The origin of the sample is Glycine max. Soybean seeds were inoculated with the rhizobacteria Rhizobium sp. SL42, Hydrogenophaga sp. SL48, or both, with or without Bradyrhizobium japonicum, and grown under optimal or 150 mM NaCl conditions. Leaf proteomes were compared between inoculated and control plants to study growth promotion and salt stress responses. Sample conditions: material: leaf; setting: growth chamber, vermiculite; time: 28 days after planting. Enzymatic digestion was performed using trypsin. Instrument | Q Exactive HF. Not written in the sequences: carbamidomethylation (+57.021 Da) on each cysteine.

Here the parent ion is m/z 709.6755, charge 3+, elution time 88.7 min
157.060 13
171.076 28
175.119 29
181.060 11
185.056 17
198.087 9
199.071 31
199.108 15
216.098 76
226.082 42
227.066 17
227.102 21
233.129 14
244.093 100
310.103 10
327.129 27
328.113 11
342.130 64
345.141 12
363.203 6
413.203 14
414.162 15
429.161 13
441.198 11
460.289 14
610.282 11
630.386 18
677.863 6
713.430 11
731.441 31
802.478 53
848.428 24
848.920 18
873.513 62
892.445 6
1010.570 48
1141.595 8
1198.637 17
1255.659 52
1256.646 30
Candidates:
- NETSPEDVGGMHAATGILTAR [99%]
Mods: none
Precursor error: -0.7 ppm
Bonds covered: 13 of 20
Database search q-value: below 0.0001
Measured neutral mass: 2126.005 Da
Residues the ladder does not order: N1-E2, P5-D7, G10-M11, G16-I17, L18-A20
Ion assignments: {"244.093": "b2", "216.098": "a2", "342.130": "int. PED", "873.513": "y9", "802.478": "y8", "1255.659": "y13", "1010.570": "y10", "226.082": "b2-H2O", "731.441": "y7", "175.119": "y1", "327.129": "b3-H2O", "848.428": "y17 2+", "227.102": "int. PE", "630.386": "y6", "227.066": "b2-NH3", "1198.637": "y12", "199.108": "int. PE-CO", "414.162": "b4-H2O", "460.289": "y4", "429.161": "int. SPED", "345.141": "b3", "713.430": "y7-H2O", "441.198": "int. PEDV", "328.113": "b3-NH3", "677.863": "y14 2+"}